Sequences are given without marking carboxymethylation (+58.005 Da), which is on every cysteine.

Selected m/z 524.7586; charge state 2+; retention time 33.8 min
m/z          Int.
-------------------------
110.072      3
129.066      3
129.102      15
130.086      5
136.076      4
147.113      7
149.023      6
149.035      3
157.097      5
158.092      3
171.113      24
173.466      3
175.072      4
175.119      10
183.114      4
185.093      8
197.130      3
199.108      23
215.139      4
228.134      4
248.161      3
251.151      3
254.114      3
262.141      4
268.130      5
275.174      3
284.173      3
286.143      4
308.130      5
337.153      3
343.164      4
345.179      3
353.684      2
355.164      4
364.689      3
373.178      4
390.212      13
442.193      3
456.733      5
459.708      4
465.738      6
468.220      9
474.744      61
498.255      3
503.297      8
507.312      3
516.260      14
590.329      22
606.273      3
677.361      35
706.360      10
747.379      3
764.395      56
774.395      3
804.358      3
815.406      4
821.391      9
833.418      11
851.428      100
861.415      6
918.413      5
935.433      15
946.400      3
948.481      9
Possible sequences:
1. INDIRECK (confidence 90%)
Monoisotopic mass: 1047.5019 Da | Bond coverage: 5 of 7 | Observed mass: 1047.503 Da
Ions assigned: y(1)-H2O = 129.102; y(7) = 935.433; y(5) = 706.360; y(7)++ = 468.220; y(6) = 821.391; y(1) = 147.113; y(7)-NH3 = 918.413; y(1)-NH3 = 130.086; y(2) = 308.130; b(2) = 228.134; y(7)-NH3++ = 459.708; b(3) = 343.164; y(6)-NH3 = 804.358; y(5)++ = 353.684
Further peaks fit a co-eluting peptide: TPSSSSLSQR, 2+, precursor 525.26. Ions: y(1) = 175.119; b(2) = 199.108; b(3) = 286.143; y(3) = 390.212; y(4) = 503.297; y(5) = 590.329; y(6) = 677.361; y(7) = 764.395; y(8) = 851.428; y(9) = 948.481

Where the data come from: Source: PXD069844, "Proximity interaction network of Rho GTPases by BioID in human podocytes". The material is from Homo sapiens. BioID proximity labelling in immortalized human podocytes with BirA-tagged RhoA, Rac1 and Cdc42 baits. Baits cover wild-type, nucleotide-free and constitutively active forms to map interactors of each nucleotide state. Experimental condition: material: immortalized podocytes, streptavidin pulldown; treatment: BioID bait Rac1; genotype: nucleotide-free mutant. The digest was prepared with trypsin. Which instrument? Orbitrap Fusion.